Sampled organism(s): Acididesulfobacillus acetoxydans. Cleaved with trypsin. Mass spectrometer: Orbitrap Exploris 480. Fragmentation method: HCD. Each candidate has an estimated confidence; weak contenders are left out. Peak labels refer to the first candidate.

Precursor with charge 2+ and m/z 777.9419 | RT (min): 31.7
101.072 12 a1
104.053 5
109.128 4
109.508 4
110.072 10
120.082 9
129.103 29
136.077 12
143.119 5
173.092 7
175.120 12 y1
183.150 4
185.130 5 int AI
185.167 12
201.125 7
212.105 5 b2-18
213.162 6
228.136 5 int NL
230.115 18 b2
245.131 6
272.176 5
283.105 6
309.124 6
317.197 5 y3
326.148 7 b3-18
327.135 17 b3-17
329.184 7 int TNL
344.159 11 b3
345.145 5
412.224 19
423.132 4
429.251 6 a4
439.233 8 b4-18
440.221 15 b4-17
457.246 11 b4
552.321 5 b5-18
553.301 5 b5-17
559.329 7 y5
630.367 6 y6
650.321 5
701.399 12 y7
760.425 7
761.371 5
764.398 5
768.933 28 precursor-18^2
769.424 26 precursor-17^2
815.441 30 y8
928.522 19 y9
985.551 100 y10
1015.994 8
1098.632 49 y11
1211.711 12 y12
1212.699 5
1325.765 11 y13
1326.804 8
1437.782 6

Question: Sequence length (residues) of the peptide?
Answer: The peptide has 15 residues.

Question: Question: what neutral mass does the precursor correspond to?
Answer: It is 1553.869 Da, since (m/z − 1.00728) × 2 gives that value.

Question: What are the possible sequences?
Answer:
* QTNLLGLNAAIEAAR (high)

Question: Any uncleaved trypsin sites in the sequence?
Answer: None.

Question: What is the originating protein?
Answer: Methyl-accepting chemotaxis protein (MCP) signalling domain (DEACI_0168, A0A8S0Y064), residues 186 to 200.